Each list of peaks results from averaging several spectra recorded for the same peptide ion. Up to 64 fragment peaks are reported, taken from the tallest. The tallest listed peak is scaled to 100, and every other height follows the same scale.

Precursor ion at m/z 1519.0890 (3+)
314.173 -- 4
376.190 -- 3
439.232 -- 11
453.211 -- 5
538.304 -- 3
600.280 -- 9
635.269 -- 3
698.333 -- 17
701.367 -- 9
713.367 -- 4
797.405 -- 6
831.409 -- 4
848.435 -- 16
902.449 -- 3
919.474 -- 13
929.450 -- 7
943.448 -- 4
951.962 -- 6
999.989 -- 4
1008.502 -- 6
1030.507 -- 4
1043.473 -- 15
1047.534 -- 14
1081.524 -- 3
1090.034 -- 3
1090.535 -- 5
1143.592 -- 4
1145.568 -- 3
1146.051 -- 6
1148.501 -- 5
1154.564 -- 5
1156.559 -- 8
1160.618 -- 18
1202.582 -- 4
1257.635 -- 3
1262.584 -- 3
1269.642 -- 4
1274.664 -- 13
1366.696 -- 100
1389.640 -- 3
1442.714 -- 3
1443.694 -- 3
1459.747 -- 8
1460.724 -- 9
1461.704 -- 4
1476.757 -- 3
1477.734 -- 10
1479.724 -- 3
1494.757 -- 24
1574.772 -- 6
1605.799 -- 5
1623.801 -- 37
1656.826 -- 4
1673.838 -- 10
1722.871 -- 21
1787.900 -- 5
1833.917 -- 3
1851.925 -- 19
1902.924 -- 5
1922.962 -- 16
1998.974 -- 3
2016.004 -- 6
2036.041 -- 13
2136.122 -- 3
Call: Q[Gln->pyro-Glu]ALKNYFAQLNGQDVNDLYELVLAEVEQPLLDMVMQYTR, probability 0.99
Modified residues: cyclisation to pyroglutamate on Q1; Calculated monoisotopic mass: 4554.2451 Da; Source protein: DNA-binding protein Fis (fis, P0A6R3); Location: 33-71; Stretches of unproven order: Q1-N5, G12-Q13, L21-V22, D32-M33, M35-Q36, Y37-R39
What each peak is: 1366.696 (y11), 1623.801 (y13), 1494.757 (y12), 1722.871 (y14), 1851.925 (y15), 1160.618 (b10), 698.333 (y5), 1922.962 (y16), 848.435 (b7), 1043.473 (y8), 1047.534 (b9), 919.474 (b8), 1274.664 (b11), 2036.041 (y17), 439.232 (y3), 1673.838 (b15), 1477.734 (y12-NH3), 701.367 (b6), 1459.747 (b13), 1156.559 (y9), 1574.772 (b14), 797.405 (y6), 2016.004 (b18), 1008.502 (b18^2), 1146.051 (b20-NH3^2), 951.962 (b17^2), 1154.564 (b20^2), 1902.924 (b17), 1090.535 (b19^2 isotope), 1605.799 (y13-H2O), 1787.900 (b16), 943.448 (b17-NH3^2), 1143.592 (b10-NH3), 831.409 (b7-NH3), 1030.507 (b9-NH3), 314.173 (int(LAE)), 1269.642 (y10), 1202.582 (b21-NH3^2), 1656.826 (b15-NH3), 999.989 (b18-NH3^2), 1081.524 (b19-NH3^2), 538.304 (b5), 902.449 (b8-NH3), 1090.034 (b19^2), 1833.917 (y15-H2O), 1442.714 (b13-NH3), 1476.757 (y12-H2O), 1257.635 (b11-NH3), 1998.974 (b18-NH3), 1443.694 (b13-NH3 isotope)

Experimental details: Sample: Escherichia coli. Which fragmentation method? HCD.